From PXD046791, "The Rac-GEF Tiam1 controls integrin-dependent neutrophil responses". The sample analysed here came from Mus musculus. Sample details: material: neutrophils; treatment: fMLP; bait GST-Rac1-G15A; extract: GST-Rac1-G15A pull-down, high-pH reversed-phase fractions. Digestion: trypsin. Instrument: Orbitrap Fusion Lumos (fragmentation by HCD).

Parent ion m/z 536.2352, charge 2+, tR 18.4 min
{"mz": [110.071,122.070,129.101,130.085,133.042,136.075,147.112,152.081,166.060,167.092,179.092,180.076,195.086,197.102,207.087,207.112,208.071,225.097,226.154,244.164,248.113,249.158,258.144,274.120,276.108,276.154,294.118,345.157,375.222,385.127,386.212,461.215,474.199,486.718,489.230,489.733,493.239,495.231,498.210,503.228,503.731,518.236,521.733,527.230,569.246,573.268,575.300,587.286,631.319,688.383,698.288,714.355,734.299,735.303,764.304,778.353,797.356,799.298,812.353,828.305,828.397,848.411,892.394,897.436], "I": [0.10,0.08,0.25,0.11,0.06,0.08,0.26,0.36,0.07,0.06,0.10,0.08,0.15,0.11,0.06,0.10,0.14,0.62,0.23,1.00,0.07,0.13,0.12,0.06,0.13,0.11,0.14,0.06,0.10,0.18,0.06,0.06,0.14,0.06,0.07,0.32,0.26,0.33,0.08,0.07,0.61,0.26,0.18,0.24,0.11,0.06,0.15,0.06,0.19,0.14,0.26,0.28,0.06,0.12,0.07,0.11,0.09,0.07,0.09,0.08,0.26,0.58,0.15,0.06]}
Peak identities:
147.112: y1
244.164: y2
461.215: y4
518.236: y5
631.319: y6
778.353: y7
892.394: y8
180.076: b1
294.118: b2
828.305: b7
129.101: y1-H2O
130.085: y1-NH3
226.154: y2-H2O
714.355: y7-CH4SO
828.397: y8-CH4SO
276.108: b2-H2O
764.304: b7-CH4SO
152.081: a1
527.230: prec-H2O 2+
110.071: imm. H
133.042: imm. C(cam)
Rank 1: [Acetyl]-HNM[Oxidation]LGGC[Carbamidomethyl]PK, 90%
Mods: acetylation on the N-terminus, oxidation on M3 and carbamidomethylation on C7
Chemical formula: C43H70N14O14S2
Monoisotopic mass: 1070.4637 Da
Share of listed intensity explained: 41%
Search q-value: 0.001
Observed mass: 1070.456 Da
Order not shown by the fragments: G6-C7